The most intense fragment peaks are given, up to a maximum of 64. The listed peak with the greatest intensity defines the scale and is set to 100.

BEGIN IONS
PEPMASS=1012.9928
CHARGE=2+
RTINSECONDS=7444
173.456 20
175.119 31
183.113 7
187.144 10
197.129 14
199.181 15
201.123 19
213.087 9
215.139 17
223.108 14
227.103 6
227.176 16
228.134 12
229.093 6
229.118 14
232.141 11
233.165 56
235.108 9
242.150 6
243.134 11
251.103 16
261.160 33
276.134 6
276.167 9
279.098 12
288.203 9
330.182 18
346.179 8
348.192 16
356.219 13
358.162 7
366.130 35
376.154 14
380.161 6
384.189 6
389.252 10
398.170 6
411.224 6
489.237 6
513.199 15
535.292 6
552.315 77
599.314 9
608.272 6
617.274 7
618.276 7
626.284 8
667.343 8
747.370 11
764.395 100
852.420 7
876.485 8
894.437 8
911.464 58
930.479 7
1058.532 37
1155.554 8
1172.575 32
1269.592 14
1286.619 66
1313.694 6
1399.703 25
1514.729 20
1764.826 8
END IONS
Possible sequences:
#1 LFSYDINNFFPDYITR 99%
Molecular formula: C97H133N21O27
Calculated monoisotopic mass: 2023.9680 Da
Precursor mass error: +1.5 ppm
Observed mass: 2023.971 Da
Residues the ladder does not order: L1-F2
What each peak is: 175.12 y1; 187.14 int. IT-CO; 197.13 int. IT-H2O; 201.12 int. DI-CO; 213.09 int. PD; 215.14 int. IT; 223.11 int. SY-CO; 228.13 int. IN; 229.09 int. NN; 229.12 int. DI; 233.17 a2; 235.11 int. FS; 251.10 int. SY; 261.16 b2; 276.17 y2; 279.10 int. YD; 330.18 b3-H2O; 348.19 b3; 366.13 int. SYD; 376.15 int. PDY; 380.16 int. FSY-H2O; 389.25 y3; 398.17 int. FSY; 489.24 int. PDYI; 513.20 int. FSYD; 535.29 y4-NH3; 552.32 y4; 608.27 b5-H2O; 626.28 b5; 667.34 y5; 747.37 y6-NH3; 764.40 y6; 894.44 y7-NH3; 911.46 y7; 1058.53 y8; 1155.55 y9-NH3; 1172.58 y9; 1269.59 y10-NH3; 1286.62 y10; 1399.70 y11; 1514.73 y12; 1764.83 y14

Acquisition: The analysed material came from Fusobacterium nucleatum subsp. nucleatum ATCC 23726. Sample details: strain: ATCC 23726; material: cells; genome: NZ_CP028109.1. Proteins were digested with trypsin. Instrument: Orbitrap Fusion (fragmentation by HCD).